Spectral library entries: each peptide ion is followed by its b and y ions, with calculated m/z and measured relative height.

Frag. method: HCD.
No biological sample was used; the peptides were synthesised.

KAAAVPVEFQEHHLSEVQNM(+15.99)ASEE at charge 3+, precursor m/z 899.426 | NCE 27
148.060 15 y1
200.139 10 b2
271.176 8 b3
277.103 10 y2
342.214 16 b4
364.135 18 y3
435.172 11 y4
441.282 100 b5
582.208 8 y5
637.403 5 b7
654.341 5 b12++
696.250 10 y6
722.870 15 b13++
766.446 8 b8
779.412 24 b14++
822.928 15 b15++
824.309 8 y7
887.450 45 b16++
936.984 66 b17++
1001.013 48 b18++
1058.035 32 b19++
1128.497 18 y19++
1131.552 19 b20++
1167.071 21 b21++
1170.615 5 b11
1210.587 5 b22++
1284.587 6 y23++

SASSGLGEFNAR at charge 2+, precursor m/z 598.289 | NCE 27
159.076 30 b2
175.119 3 y1
246.108 12 b3
246.156 3 y2
333.140 2 b4
360.199 7 y3
390.162 6 b5
403.711 3 y7++
432.222 3 y8++
475.738 3 y9++
503.246 6 b6
507.267 20 y4
519.254 7 y10++
560.267 2 b7
636.310 14 y5
693.331 100 y6
806.416 19 y7
863.437 32 y8
950.469 19 y9
1037.501 18 y10

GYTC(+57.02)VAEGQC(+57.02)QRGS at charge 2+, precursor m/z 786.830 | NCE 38
221.092 30 b2
319.172 10 y3
322.140 14 b3
447.231 10 y4
482.170 2 b4
581.239 2 b5
607.262 16 y5
652.276 1 b6
735.320 7 y6
792.342 64 y7
921.384 40 y8
992.421 100 y9
1091.490 32 y10
1251.521 14 y11
1352.568 5 y12

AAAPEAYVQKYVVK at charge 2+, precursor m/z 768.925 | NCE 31
143.081 20 b2
147.113 11 y1
214.119 9 b3
246.181 12 y2
311.171 1 b4
345.250 4 y3
440.214 3 b5
508.313 8 y4
511.251 3 b6
549.321 7 y9++
613.843 5 y10++
636.408 6 y5
662.369 100 y11++
674.314 3 b7
697.888 24 y12++
733.406 2 y13++
764.466 12 y6
773.383 2 b8
863.535 17 y7
901.441 2 b9
1026.598 18 y8
1097.635 20 y9
1192.600 3 b11
1226.678 9 y10
1291.668 3 b12
1323.731 19 y11
1394.768 1 y12

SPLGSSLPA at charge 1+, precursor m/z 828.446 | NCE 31
187.108 83 y2
298.176 33 b3
355.198 100 b4
442.230 43 b5
529.262 41 b6
642.346 73 b7

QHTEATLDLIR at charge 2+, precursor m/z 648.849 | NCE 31
175.119 24 y1
266.125 24 b2
288.203 6 y2
367.172 3 b3
401.287 32 y3
516.314 11 y4
584.820 14 y10++
629.398 16 y5
730.446 33 y6
801.483 42 y7
930.525 42 y8
1031.573 100 y9

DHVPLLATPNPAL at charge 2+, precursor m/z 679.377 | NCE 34
132.102 4 y1
203.139 7 y2
253.093 65 b2
300.192 100 y3
352.162 99 b3
373.713 3 b7++
414.235 6 y4
424.237 3 b8++
449.214 3 b4
511.287 20 y5
529.785 2 b10++
562.298 16 b5
578.311 3 b11++
612.335 9 y6
675.382 23 b6
746.420 26 b7
847.467 35 b8
1006.593 2 y10
1058.563 40 b10

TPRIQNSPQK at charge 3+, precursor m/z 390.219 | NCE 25
147.113 4 y1
186.616 2 y3++
199.108 1 b2
230.132 2 y4++
275.171 1 y2
298.679 5 b5++
355.209 2 b3
355.701 5 b6++
372.224 21 y3
399.217 4 b7++
447.743 1 b8++
459.256 7 y4
468.293 3 b4
485.775 11 y8++
534.301 100 y9++
573.299 10 y5
596.352 5 b5
710.394 4 b6
797.426 3 b7

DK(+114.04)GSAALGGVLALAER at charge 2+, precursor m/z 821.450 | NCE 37
175.119 23 y1
304.162 4 y2
358.172 16 b2
375.199 12 y3
415.194 10 b3
488.283 13 y4
502.226 3 b4
542.293 2 b11++
559.320 14 y5
573.263 4 b5
644.300 5 b6
672.404 16 y6
757.384 3 b7
771.472 5 y7
828.494 22 y8
885.515 100 y9
998.599 67 y10
1069.636 63 y11
1140.674 40 y12
1227.706 28 y13
1267.700 3 b13
1284.727 91 y14